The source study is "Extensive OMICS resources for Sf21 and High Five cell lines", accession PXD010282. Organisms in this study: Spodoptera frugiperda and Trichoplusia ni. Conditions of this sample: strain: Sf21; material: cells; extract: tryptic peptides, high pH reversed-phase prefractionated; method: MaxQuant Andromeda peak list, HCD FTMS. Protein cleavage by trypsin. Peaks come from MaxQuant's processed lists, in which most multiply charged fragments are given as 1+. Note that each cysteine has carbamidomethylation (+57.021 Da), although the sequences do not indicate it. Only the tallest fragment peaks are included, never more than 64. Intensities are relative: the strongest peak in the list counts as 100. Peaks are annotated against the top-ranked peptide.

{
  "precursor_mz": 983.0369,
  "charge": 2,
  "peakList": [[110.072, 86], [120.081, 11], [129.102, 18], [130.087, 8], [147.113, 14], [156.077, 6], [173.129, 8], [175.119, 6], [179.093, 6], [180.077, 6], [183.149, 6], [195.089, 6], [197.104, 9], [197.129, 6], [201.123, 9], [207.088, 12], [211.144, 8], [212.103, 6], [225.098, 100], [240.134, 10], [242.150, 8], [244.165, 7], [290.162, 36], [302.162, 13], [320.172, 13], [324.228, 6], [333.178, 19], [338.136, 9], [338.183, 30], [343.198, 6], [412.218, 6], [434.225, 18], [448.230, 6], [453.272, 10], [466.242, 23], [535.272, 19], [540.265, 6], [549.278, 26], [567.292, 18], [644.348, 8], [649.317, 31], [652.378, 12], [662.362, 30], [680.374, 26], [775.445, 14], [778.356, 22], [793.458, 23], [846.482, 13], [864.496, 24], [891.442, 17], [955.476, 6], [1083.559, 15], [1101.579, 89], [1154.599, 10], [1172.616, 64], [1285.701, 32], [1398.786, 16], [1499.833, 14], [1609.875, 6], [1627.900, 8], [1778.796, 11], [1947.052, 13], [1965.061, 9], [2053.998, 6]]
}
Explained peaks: 110.07 imm H; 129.10 y1-H2O; 130.09 y1-NH3; 147.11 y1; 173.13 int. SI-CO; 183.15 int. PL-CO; 197.10 a2; 201.12 int. SI; 207.09 b2-H2O; 211.14 int. PL; 225.10 b2; 242.15 int. IQ; 320.17 b3-H2O; 324.23 int. PLL; 333.18 y3; 338.18 b3; 343.20 int. IQT; 434.23 y4; 448.23 b4-H2O; 453.27 int. PLLE; 466.24 b4; 535.27 y5; 549.28 b5-H2O; 567.29 b5; 649.32 y6; 652.38 a6; 662.36 b6-H2O; 680.37 b6; 775.45 b7-H2O; 778.36 y7; 793.46 b7; 846.48 b8-H2O; 864.50 b8; 891.44 y8; 1101.58 y10; 1154.60 y11-H2O; 1172.62 y11; 1285.70 y12; 1398.79 y13; 1499.83 y14; 1609.88 y15-H2O; 1627.90 y15; 1965.06 precursor
Candidate peptides:
1. HSIQTLIAPLLENTTGEK: confident, 99%
Modifications: none | Chemical formula: C86H145N23O29 | Precursor mass error: +0.7 ppm | Matched intensity: 83% | Residues whose order the peaks leave open: H1-S2, P9-L10, G16-E17